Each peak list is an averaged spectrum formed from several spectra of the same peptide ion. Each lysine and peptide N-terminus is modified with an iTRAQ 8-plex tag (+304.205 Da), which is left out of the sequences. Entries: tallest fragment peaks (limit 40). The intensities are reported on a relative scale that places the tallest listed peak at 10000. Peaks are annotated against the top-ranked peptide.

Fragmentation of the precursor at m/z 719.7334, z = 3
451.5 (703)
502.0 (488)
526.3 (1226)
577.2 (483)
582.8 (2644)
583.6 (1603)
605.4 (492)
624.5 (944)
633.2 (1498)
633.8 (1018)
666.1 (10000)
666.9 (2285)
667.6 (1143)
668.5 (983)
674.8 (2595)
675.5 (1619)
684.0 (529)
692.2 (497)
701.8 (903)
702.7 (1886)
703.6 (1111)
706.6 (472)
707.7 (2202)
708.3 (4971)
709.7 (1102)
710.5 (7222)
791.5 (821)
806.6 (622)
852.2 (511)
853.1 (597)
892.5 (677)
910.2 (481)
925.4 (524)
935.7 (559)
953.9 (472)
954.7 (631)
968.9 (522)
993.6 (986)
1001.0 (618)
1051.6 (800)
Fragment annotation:
mz,ion
526.3,b6^2
605.4,y5-H2O
624.5,b8-H2O^2
633.2,b8^2
667.6,y12^2
674.8,b9-H2O^2
684.0,b9^2
710.5,b10-H2O^2
791.5,y7
806.6,b4-H2O
892.5,y8
993.6,y9
1051.6,b6
Top candidate: EYNLNLITTAPSVVYR
Confidence: 0.90
Elemental formula: C91[13C]7H157N24[15N]O29; Calculated mass: 2156.1784 Da; Share of listed intensity explained: 33%; Protein: Translation factor GUF1 homolog, chloroplastic (At5g08650, Q9FNM5); Location: 439-454; Taxon: Arabidopsis thaliana

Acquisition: Species: Arabidopsis thaliana. How were the ions fragmented? By CID. Low-resolution MS/MS; allow 0.5 m/z on fragment masses.